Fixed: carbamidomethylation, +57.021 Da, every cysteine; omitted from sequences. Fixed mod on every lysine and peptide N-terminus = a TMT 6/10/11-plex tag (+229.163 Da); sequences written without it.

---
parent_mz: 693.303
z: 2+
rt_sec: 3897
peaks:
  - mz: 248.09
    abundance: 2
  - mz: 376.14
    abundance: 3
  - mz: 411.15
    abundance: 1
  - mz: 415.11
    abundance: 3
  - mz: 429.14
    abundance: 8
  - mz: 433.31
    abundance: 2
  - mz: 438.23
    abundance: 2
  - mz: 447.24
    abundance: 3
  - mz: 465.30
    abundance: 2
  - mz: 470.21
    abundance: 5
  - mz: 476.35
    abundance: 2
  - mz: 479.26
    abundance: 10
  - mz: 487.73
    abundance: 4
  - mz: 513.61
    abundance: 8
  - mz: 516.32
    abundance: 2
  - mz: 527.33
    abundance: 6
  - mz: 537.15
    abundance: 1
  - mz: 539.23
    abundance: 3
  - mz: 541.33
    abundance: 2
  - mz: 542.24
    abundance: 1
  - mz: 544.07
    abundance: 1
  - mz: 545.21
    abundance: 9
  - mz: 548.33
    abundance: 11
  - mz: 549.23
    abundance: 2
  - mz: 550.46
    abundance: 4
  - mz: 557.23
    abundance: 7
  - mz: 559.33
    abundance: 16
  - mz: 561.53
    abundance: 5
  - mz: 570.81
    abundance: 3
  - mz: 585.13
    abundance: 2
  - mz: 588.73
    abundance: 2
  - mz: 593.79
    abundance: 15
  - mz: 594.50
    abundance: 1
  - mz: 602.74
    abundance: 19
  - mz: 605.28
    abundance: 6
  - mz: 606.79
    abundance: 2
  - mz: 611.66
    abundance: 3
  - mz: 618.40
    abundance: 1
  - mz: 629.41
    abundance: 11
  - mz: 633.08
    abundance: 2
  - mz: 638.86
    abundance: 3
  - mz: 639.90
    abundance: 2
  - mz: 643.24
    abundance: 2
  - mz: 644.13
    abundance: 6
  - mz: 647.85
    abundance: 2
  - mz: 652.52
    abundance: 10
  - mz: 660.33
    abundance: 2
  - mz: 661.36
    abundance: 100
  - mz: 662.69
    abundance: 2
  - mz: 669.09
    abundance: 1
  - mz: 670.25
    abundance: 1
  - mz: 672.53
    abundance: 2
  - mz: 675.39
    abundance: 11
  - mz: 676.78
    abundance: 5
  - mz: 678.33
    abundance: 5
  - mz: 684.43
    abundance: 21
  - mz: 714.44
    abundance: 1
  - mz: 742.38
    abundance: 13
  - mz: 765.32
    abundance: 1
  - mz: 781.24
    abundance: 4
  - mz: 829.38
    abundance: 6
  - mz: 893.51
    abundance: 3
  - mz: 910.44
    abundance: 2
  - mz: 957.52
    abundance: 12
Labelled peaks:
y3+	429.14
y4+	557.23
y5+	644.13
y6+	781.24
b2+	476.35
b3+	605.28
b4+	742.38
b5+	829.38
b6+	957.52
b6++	479.26
b7++	559.33
b8++	602.74
y4-H2O+	539.23
parent-H2O++	684.43
Peptide: M[Oxidation]VEHSQCSY
Estimated confidence: 0.99
Explained intensity: 32%
Cleavages seen: 7 of 8
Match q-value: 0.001
Peptide ends: one end was not made by the enzyme
Order taken from the database: M1-V2

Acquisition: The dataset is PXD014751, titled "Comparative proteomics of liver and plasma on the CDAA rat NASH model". The analysed material came from Rattus norvegicus. Proteolysis: trypsin. Instrument: Orbitrap Fusion Lumos, CID. Expect fragment mass errors of up to 0.5 m/z.